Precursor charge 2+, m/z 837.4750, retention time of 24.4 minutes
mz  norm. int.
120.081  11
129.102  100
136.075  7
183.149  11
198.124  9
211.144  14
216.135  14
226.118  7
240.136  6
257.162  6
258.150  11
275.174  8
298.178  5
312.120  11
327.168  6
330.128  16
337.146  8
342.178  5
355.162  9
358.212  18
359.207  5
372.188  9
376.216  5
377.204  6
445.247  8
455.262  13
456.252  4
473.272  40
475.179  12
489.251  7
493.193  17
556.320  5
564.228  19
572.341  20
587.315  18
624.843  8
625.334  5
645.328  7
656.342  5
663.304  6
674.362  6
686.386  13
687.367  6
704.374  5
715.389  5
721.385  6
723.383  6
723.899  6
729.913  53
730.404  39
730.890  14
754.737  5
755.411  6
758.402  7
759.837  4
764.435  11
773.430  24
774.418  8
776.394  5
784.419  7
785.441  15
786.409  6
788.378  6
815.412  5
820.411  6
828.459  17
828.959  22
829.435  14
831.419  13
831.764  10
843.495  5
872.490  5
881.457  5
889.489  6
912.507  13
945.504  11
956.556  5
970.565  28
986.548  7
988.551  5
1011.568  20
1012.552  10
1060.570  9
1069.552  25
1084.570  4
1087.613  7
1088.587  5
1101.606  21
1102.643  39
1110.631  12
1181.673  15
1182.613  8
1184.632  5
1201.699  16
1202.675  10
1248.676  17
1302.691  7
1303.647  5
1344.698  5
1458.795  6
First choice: KSPLFMGKVVNPTQK 99%
Precursor error: +1.2 ppm
Backbone bonds with an ion: 12 of 14
Protein match: Alpha-1-antitrypsin (SERPINA1, P01009)
Taxon: Homo sapiens
Measured neutral mass: 1672.935 Da
Annotated peaks: 120.081 immonium F, 129.102 y1-H2O, 198.124 b2-H2O, 216.135 b2, 257.162 y2-H2O, 275.174 y2, 298.178 SPL internal, 327.168 PTQ internal, 358.212 y3-H2O, 376.216 y3, 445.247 b8^2, 455.262 y4-H2O, 456.252 y4-NH3, 473.272 y4, 489.251 PLFM internal, 556.320 b5-NH3, 587.315 y5, 624.843 y11^2, 686.386 y6, 704.374 b6, 721.385 y13-NH3^2, 729.913 y13^2, 755.411 b14-H2O^2, 764.435 b14^2, 773.430 y14^2, 785.441 y7, 828.459 p-H2O^2, 828.959 p-NH3^2, 889.489 b8, 970.565 y9, 988.551 b9, 1084.570 y10-NH3, 1087.613 b10, 1101.606 y10, 1184.632 b11-NH3, 1201.699 b11, 1248.676 y11, 1458.795 y13

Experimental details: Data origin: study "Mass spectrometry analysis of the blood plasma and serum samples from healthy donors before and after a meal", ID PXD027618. Sample source (organism): Homo sapiens. Conditions of this sample: material: blood serum; clinical group: healthy; extract: endogenous peptides (below 10 kDa ultrafiltrate, C18 desalted). Take into account that no protease digestion was applied to these peptides. For these measurements the instrument was Q Exactive HF.